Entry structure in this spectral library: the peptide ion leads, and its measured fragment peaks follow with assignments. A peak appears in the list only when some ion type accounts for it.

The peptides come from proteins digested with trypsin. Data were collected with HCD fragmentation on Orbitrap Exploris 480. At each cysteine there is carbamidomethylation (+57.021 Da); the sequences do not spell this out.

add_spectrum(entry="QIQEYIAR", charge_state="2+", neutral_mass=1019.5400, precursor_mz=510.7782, peakList=[(101.071, 413, "a(1)"), (102.055, 258, "imm(E)"), (136.075, 393, "imm(Y)"), (175.119, 569, "y(1)"), (214.155, 513, "a(2)"), (224.138, 181, "b(2)-18"), (242.149, 151, "b(2)"), (246.155, 335, "y(2)"), (353.179, 203, "b(3)-17"), (359.239, 217, "y(3)"), (381.199, 159, "y(6)-18(2+)"), (501.770, 761, "parent-18(2+)"), (522.306, 313, "y(4)"), (651.350, 596, "y(5)"), (761.391, 137, "y(6)-18"), (762.378, 279, "y(6)-17"), (779.402, 999, "y(6)")])
Conf.: 99%

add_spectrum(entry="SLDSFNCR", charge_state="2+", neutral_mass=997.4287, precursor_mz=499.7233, peakList=[(120.081, 341, "imm(F)"), (173.128, 999, "a(2)"), (175.119, 137, "y(1)"), (183.113, 35, "b(2)-18"), (201.123, 260, "b(2)"), (229.118, 23, "internal LD"), (316.149, 58, "b(3)"), (335.148, 27, "y(2)"), (449.192, 73, "y(3)"), (596.259, 118, "y(4)"), (683.291, 269, "y(5)"), (780.301, 47, "y(6)-18"), (798.318, 823, "y(6)")])
Conf.: 99%

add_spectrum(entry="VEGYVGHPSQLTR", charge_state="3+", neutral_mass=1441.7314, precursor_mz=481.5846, peakList=[(101.071, 58, "imm(Q)"), (102.055, 121, "imm(E)"), (110.071, 160, "imm(H)"), (136.075, 135, "imm(Y)"), (167.093, 55, "internal GH-28"), (175.118, 99, "y(1)"), (187.144, 36, "internal LT-28"), (193.096, 62, "internal GY-28"), (195.087, 106, "internal GH"), (201.123, 689, "a(2)"), (215.139, 34, "internal LT"), (221.092, 87, "internal GY"), (229.118, 360, "b(2)"), (258.144, 87, "a(3)"), (276.167, 36, "y(2)"), (286.139, 40, "b(3)"), (294.156, 70, "internal VGH"), (350.134, 61, "internal EGY"), (419.731, 38, "y(7)(2+)"), (448.240, 66, "y(8)(2+)"), (497.773, 81, "y(9)(2+)"), (579.309, 36, "y(10)(2+)"), (604.341, 63, "y(5)"), (607.816, 369, "y(11)(2+)"), (663.328, 66, "y(12)-18(2+)"), (672.340, 168, "y(12)(2+)"), (701.393, 999, "y(6)"), (838.455, 102, "y(7)"), (895.474, 280, "y(8)"), (994.549, 40, "y(9)")])
Conf.: 99%

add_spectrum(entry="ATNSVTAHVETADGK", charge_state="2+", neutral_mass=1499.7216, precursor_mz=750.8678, peakList=[(129.102, 212, "y(1)-18"), (130.087, 50, "y(1)-17"), (145.097, 116, "a(2)"), (147.113, 128, "y(1)"), (155.082, 84, "b(2)-18"), (173.092, 133, "b(2)"), (186.124, 104, "y(2)-18"), (202.082, 72, "internal NS"), (204.134, 695, "y(2)"), (216.098, 40, "internal TN"), (269.124, 101, "b(3)-18"), (287.135, 75, "b(3)"), (301.151, 59, "y(3)-18"), (319.160, 184, "y(3)"), (346.174, 46, "a(4)"), (356.156, 366, "b(4)-18"), (374.167, 260, "b(4)"), (390.198, 89, "y(4)"), (437.216, 57, "internal AHVE"), (445.239, 76, "a(5)"), (455.225, 222, "b(5)-18"), (473.234, 65, "b(5)"), (491.245, 182, "y(5)"), (514.752, 59, "y(10)(2+)"), (574.283, 49, "b(6)"), (602.279, 41, "y(6)-18"), (607.807, 49, "y(12)(2+)"), (620.287, 240, "y(6)"), (627.309, 53, "b(7)-18"), (664.829, 110, "y(13)(2+)"), (715.351, 93, "y(14)(2+)"), (719.356, 255, "y(7)"), (741.863, 174, "parent-18(2+)"), (742.361, 244, "parent-17(2+)"), (754.382, 57, "a(8)"), (782.379, 128, "b(8)"), (838.414, 53, "y(8)-18"), (856.415, 433, "y(8)"), (881.453, 119, "b(9)"), (927.449, 381, "y(9)"), (1010.486, 158, "b(10)"), (1028.501, 999, "y(10)"), (1111.536, 63, "b(11)"), (1127.570, 239, "y(11)"), (1164.568, 38, "b(12)-18"), (1182.571, 56, "b(12)"), (1214.605, 144, "y(12)"), (1297.599, 239, "b(13)"), (1328.630, 87, "y(13)")])
Conf.: 99%